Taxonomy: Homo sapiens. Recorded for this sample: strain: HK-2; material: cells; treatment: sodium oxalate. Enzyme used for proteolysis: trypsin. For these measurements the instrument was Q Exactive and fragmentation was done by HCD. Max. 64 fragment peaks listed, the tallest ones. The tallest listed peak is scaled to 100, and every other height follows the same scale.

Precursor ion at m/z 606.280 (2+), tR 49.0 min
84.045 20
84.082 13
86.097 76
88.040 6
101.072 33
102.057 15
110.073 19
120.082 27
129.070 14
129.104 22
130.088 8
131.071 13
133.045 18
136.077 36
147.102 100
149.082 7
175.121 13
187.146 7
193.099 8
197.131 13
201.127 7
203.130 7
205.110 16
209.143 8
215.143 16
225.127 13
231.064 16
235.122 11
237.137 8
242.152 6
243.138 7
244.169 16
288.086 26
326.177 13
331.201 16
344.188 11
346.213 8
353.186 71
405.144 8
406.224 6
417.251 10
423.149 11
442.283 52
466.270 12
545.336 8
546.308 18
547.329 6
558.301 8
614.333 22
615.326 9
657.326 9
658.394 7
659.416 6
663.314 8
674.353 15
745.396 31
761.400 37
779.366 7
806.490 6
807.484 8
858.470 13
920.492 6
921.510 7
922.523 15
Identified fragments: imm L/I 86.097 | a1 88.040 | imm F 120.082 | imm Y 136.077 | y1 175.121 | b2 231.064 | b3 288.086 | DPL internal 326.177 | y4 442.283 | y6 614.333 | y7 761.400
Match: DDGYFGDPLGR, 99%
Chemical formula: C53H74N14O19
Theoretical neutral mass: 1210.5255 Da
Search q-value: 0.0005
Source protein: Laminin subunit gamma-1 (LAMC1, P11047)
Protein's organism: Homo sapiens
Specificity: one end was not made by the enzyme
Residues the ladder does not order: G6-D7, P8-G10